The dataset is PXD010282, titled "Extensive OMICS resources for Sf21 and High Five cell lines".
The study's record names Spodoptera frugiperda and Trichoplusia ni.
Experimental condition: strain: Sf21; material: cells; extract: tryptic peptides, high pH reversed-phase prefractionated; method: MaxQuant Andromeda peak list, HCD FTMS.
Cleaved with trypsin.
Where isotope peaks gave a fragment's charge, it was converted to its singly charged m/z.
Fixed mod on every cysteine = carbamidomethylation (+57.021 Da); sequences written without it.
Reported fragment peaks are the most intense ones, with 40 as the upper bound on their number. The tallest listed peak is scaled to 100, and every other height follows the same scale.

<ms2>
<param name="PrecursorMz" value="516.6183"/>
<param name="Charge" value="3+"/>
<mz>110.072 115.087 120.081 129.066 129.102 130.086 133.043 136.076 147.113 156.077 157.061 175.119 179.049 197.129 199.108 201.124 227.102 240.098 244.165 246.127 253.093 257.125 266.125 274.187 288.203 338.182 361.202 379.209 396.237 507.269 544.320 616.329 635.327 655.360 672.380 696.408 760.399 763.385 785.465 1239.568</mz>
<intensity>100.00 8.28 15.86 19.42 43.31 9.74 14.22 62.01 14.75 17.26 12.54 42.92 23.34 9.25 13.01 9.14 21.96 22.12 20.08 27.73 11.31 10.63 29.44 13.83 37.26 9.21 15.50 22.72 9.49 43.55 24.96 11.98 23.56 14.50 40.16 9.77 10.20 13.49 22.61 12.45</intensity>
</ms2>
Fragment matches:
175.119 → y1
288.203 → y2
544.320 → y4
672.380 → y5
785.465 → y6
266.125 → b2
379.209 → b3
507.269 → b4
635.327 → b5
763.385 → b6
361.202 → b3-H2O
257.125 → internal-QQ
110.072 → imm(H)
Peptide: HQLQQQLQQQLR 0.99
Precursor mass error: +0.2 ppm; Share of listed intensity explained: 48%; Neutral mass: 1546.833 Da